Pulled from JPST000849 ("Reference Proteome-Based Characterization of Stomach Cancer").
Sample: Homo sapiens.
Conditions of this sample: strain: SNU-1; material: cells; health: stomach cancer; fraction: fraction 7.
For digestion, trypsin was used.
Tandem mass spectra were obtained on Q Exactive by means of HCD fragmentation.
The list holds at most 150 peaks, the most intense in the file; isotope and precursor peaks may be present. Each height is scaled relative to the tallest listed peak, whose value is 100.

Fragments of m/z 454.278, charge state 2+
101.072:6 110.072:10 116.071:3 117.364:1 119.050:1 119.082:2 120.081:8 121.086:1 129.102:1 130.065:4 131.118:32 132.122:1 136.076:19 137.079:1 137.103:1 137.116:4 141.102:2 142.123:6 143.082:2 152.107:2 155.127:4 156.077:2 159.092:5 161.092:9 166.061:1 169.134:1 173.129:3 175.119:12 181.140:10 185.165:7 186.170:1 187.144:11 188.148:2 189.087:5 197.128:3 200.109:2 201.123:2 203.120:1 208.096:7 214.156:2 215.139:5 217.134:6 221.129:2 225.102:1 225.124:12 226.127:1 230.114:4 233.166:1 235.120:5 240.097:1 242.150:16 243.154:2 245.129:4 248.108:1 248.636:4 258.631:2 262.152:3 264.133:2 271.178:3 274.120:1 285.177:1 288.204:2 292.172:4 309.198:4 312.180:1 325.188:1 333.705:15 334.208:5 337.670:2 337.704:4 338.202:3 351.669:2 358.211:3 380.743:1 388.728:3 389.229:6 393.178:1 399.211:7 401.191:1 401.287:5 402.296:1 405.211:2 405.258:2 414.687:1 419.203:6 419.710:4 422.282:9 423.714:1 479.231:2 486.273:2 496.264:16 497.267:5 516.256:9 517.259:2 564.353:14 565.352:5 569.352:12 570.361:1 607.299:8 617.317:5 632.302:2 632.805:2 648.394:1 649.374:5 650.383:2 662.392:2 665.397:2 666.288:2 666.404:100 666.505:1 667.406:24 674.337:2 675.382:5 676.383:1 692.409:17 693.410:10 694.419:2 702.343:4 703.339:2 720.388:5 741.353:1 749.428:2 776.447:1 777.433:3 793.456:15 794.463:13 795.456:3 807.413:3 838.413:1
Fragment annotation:
  181.14 y1
  309.20 y2
  422.28 y3
  569.35 y4
  285.18 y4^2
  666.40 y5
  333.71 y5^2
  242.15 b2
  486.27 b4
  292.17 y2-17
  405.26 y3-17
  649.37 y5-17
  777.43 y6-17
  225.12 b2-17
  214.16 a2
  358.21 int PFL
  101.07 imm Q
  120.08 imm F
  121.09 imm F M+1
  226.13 b2-17 M+1
  243.15 b2 M+1
  334.21 y5^2 M+1
  650.38 y5-17 M+1
  667.41 y5 M+1
Proposed peptide: LQPFLQR[Label:13C(6)]
Estimated probability: 0.99
Formula: C36[13C]6H68N12O10
Explained intensity: 36%
Cleavages seen: 5 of 6